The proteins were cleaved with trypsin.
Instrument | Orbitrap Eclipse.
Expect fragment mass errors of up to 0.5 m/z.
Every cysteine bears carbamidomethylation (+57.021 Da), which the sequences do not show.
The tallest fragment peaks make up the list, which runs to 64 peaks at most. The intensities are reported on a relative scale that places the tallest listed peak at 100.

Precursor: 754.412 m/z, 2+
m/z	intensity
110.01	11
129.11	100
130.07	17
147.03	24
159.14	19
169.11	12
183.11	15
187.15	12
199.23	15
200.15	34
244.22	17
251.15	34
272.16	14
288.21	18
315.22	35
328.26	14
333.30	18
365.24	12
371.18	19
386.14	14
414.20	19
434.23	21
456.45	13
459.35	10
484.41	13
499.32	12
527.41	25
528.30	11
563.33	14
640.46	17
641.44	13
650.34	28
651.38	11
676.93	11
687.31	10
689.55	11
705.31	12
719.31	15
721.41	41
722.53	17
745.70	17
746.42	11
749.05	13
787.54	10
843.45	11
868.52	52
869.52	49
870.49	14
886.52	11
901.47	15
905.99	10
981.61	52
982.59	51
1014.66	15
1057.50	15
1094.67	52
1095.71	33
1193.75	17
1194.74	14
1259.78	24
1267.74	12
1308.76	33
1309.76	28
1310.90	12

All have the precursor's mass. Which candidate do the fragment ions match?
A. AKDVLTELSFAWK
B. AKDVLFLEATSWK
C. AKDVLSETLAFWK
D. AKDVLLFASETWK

(D)
Tally of matched b and y ions: 12 for A, 13 for B, 11 for C and 18 for D.

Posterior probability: 99%
Annotated peaks:
* 129.11 = y1-H2O
* 147.03 = y1
* 159.14 = W immonium
* 183.11 = b2-NH3
* 200.15 = b2
* 315.22 = b3
* 333.30 = y2
* 414.20 = b4
* 434.23 = y3
* 499.32 = a5
* 527.41 = b5
* 528.30 = b5 isotope
* 563.33 = y4
* 640.46 = b6
* 650.34 = y5
* 651.38 = y5 isotope
* 721.41 = y6
* 722.53 = y6 isotope
* 745.70 = precursor-H2O²⁺
* 787.54 = b7
* 868.52 = y7
* 981.61 = y8
* 1094.67 = y9
* 1095.71 = y9 isotope
* 1193.75 = y10
* 1194.74 = y10 isotope
* 1308.76 = y11
* 1309.76 = y11 isotope